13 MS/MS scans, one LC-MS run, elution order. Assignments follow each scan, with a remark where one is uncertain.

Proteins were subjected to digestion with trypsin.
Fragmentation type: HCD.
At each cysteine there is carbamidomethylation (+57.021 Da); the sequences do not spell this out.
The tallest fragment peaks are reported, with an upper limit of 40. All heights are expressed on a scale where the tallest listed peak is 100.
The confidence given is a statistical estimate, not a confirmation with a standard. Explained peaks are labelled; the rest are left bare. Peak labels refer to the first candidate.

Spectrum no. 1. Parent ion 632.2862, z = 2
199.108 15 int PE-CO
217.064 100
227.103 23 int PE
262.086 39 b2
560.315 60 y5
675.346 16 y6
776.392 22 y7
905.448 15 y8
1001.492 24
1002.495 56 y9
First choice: M(ox)NPETN(deam)SIANR
Reliability: 95%
Other candidates: none
Neutral mass: 1262.558 Da

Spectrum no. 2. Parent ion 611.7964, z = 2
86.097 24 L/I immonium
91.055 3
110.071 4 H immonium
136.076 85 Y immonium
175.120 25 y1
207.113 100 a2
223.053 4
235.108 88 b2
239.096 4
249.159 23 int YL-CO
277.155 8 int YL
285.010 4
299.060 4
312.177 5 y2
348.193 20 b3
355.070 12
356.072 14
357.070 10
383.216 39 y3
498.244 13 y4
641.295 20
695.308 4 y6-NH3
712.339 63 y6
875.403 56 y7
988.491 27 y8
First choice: AYLYAE(me)DAHR
Reliability: 90%
Other candidates: none
Species: Bacillus subtilis | Neutral mass: 1221.578 Da

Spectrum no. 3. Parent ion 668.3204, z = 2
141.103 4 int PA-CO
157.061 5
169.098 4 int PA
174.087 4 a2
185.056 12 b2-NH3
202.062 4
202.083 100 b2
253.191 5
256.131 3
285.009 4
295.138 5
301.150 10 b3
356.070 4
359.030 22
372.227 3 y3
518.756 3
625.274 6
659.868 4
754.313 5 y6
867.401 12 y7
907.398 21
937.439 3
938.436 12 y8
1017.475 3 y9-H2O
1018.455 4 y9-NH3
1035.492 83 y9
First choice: SNVPALEACPQK with a sodium ion in place of a proton (+21.982 Da) (unlocalised)
Reliability: 90%
Other candidates: none
Neutral mass: 1334.626 Da

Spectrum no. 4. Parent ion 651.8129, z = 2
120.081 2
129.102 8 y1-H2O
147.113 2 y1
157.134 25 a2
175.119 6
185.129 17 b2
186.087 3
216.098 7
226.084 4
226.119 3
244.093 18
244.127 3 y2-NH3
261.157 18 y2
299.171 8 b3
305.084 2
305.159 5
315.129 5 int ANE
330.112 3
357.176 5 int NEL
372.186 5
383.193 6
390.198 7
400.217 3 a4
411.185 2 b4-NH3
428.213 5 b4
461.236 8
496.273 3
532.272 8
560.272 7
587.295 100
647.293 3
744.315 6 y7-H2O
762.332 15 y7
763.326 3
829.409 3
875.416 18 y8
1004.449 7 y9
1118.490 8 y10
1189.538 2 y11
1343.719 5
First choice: LANELT(fo)DAADNK
Reliability: 85%
Other candidates: other [15%]
Neutral mass: 1301.611 Da

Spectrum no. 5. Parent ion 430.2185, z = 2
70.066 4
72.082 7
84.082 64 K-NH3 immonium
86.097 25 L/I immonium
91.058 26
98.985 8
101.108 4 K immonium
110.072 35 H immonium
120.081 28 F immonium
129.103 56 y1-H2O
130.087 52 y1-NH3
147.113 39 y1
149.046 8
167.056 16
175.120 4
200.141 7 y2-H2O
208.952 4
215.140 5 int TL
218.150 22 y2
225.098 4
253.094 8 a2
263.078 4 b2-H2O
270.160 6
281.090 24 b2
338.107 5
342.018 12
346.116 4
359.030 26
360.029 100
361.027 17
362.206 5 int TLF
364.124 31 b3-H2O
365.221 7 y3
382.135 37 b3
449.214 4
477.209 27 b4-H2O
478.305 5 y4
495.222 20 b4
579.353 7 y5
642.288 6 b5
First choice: (fo)-DHTLFAK
Reliability: 90%
Other candidates: none
Neutral mass: 858.422 Da

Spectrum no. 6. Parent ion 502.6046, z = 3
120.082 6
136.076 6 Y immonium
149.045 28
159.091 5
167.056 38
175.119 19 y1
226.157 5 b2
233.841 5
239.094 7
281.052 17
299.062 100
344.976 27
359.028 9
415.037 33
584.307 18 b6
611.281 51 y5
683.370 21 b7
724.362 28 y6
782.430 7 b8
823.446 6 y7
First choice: PKDGSVVVLGYTDR
Reliability: 90%
Other candidates: none
Neutral mass: 1504.792 Da

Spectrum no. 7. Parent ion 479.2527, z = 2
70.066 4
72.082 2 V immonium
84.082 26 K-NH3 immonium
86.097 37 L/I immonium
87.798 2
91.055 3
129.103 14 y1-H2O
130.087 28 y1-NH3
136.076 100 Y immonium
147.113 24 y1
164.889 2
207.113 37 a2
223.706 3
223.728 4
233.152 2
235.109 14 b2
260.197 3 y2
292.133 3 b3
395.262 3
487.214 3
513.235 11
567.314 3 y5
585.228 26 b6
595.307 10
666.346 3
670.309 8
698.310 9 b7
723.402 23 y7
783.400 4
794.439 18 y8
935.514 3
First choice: YAGVGDIIK plus a sodium ion in place of a proton (+21.982 Da), site not determined
Reliability: 90%
Other candidates: none
Neutral mass: 956.491 Da

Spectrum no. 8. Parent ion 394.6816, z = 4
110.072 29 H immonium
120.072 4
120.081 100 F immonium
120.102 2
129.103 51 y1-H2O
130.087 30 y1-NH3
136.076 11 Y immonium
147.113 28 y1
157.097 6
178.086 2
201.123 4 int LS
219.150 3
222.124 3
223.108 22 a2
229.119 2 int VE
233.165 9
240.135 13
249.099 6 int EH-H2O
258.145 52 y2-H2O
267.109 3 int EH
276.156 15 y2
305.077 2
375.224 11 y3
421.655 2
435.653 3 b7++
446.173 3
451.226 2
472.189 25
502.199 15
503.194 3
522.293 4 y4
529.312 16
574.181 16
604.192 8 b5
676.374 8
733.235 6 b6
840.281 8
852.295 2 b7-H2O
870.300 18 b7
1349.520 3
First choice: SYLSDEHIAFVEK with a calcium ion in place of two protons (+37.947 Da) (unlocalised)
Reliability: 90%
Other candidates: none
Species: Bacillus subtilis | Neutral mass: 1574.697 Da

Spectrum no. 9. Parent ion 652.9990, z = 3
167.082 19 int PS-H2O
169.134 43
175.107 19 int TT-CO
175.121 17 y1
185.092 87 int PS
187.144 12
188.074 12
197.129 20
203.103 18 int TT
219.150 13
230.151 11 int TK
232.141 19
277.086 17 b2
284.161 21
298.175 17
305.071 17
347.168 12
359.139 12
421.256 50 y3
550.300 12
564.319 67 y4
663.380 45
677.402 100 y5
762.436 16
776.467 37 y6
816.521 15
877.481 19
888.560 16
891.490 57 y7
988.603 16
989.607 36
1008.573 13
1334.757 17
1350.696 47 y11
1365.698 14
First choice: M(ox)ETTKPSFQDVLE(me)FVR
Reliability: 85%
Other candidates: other [15%]
Neutral mass: 1955.975 Da

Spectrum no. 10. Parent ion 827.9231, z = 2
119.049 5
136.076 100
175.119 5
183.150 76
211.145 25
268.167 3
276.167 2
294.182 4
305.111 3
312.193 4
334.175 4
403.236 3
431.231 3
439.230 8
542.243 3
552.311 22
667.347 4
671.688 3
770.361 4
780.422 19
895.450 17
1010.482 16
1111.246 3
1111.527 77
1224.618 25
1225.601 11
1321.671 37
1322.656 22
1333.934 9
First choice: unknown
Neutral mass: 1653.832 Da

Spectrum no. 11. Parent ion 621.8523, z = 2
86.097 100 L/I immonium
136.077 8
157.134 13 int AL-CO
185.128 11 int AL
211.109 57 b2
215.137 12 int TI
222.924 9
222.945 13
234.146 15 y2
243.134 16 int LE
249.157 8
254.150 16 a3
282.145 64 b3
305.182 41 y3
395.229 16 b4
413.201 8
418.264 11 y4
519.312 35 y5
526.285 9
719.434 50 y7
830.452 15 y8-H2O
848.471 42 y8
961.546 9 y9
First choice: IN(-nh3)ALETVTIASK
Reliability: 75%
Other candidates: other [25%]
Neutral mass: 1241.690 Da

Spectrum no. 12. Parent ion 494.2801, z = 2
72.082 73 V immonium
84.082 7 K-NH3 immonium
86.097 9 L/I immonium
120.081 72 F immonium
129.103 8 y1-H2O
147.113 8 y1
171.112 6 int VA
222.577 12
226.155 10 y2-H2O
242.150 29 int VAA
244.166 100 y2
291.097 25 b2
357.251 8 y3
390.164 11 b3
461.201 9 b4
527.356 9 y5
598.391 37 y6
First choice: (fo)-DFVAAVLPK
Reliability: 90%
Other candidates: none
Neutral mass: 986.546 Da

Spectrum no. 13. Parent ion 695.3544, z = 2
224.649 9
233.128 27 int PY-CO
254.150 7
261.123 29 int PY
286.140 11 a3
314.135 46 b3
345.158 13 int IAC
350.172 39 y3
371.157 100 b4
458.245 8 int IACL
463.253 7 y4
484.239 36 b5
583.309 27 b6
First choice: (fo)-GDLGLVIACLPYA
Reliability: 90%
Other candidates: none
Neutral mass: 1388.694 Da